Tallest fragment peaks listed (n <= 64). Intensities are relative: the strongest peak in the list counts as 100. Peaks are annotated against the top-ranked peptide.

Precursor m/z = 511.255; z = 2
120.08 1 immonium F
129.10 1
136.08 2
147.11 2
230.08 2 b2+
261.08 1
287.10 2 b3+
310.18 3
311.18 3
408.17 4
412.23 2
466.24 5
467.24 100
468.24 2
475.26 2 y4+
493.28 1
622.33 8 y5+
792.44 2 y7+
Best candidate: DNGIFVNSR - 90%
Modified residues: none; Chemical formula: C43H68N14O15; Explained intensity: 12%; Bonds covered: 4 of 8; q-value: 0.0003; Taxon: Aspergillus oryzae; Stretches of unproven order: D1-N2, V6-R9

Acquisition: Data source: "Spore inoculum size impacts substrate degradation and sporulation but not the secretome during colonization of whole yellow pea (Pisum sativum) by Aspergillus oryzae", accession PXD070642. The study covers Lathyrus oleraceus and Aspergillus oryzae RIB40. Sample conditions: material: aqueous extract of colonized pea; time: 7 days; medium: whole yellow pea (solid-state fermentation). The protein sample was treated with trypsin for digestion. Note that the instrument was Orbitrap Exploris 480.